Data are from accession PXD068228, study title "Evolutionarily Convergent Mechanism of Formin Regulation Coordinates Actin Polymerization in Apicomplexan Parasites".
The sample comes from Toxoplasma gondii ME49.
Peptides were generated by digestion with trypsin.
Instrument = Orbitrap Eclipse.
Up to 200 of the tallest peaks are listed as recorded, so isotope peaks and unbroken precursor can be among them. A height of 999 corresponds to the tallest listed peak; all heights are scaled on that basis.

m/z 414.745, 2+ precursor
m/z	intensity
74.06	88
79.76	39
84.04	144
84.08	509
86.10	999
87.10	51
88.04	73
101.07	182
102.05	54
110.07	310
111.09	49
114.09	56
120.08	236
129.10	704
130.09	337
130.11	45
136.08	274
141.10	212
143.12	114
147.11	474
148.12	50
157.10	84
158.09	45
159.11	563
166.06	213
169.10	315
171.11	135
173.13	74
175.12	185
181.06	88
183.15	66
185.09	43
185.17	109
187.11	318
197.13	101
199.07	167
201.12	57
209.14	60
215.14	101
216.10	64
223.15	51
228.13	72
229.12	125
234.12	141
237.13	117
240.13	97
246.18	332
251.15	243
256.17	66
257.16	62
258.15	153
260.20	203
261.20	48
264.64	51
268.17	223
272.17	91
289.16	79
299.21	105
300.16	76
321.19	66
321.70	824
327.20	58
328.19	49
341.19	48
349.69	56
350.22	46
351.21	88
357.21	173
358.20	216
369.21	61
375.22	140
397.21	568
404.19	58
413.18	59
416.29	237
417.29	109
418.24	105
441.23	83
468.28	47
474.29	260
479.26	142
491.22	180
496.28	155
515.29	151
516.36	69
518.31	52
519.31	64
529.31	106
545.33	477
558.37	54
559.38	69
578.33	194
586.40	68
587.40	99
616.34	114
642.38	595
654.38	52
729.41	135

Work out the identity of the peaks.
147.11 [y1+ +K]; 246.18 [y2+ +V]; 375.22 [y3+ +E]; 474.29 [y4+ +V]; 545.33 [y5+ +A]; 642.38 [y6+ +P]; 321.70 [y6++]; 729.41 [y7+ +S]; 187.11 [b2+ +VS]; 129.10 [y1-H2O+]; 130.09 [y1-NH3+]; 357.21 [y3-H2O+]; 358.20 [y3-NH3+]; 169.10 [b2-H2O+]; 159.11 [a2+]; 256.17 [a3+]; 268.17 [internal PAV]; 300.16 [internal AVE]; 328.19 [internal VEV]; 397.21 [internal PAVE]; 496.28 [internal PAVEV]; 84.04 [E-H2O immonium]; 84.08 [K-NH3 immonium]; 102.05 [E immonium]; 130.11 [y1-H2O+ isotope]; 148.12 [y1+ isotope]

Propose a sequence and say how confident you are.
VSPAVEVK
Probability: 99%
Also possible: none close

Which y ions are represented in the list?
y1, y2, y3, y4, y5, y6 and y7.

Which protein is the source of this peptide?
Replication factor C subunit 1 (TGME49_235170, S8GEA3), residues 156 to 163.

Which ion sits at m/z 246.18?
Ion: y2+. m/z: 246.18. Corresponds to the last 2 residues (VK), charge 1+.